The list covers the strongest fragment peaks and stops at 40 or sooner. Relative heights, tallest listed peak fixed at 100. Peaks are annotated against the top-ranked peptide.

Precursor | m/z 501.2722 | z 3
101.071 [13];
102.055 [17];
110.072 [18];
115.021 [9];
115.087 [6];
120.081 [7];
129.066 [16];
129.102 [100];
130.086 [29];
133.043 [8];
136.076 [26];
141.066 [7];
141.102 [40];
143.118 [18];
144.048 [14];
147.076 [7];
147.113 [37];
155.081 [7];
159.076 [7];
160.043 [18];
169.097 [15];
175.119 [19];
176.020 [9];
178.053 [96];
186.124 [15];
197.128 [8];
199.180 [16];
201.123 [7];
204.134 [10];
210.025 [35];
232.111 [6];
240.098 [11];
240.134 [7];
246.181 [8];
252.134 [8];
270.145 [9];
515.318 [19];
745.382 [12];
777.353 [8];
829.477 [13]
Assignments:
147.113,y1 +K
246.181,y2 +V
515.318,y5 +PAT
829.477,y8 +GEK
186.124,b1 +(cam)-K
129.102,y1-H2O
130.086,y1-NH3
201.123,y4-NH3++
102.055,Imm-E
133.043,Imm-C(cam)
Best match: (cam)-KEC(cam)VVGEKPATVK
Assignment confidence: very low
Runners-up: K(cam)EC(cam)VVGEKPATVK (very low)
Measured neutral mass: 1500.795 Da

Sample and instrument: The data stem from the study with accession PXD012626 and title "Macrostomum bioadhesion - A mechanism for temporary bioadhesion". Species of origin: Macrostomum lignano. Recorded for this sample: strain: DV1; material: adhesive footprints. Digested with trypsin. Recorded with HCD fragmentation (instrument: Q Exactive).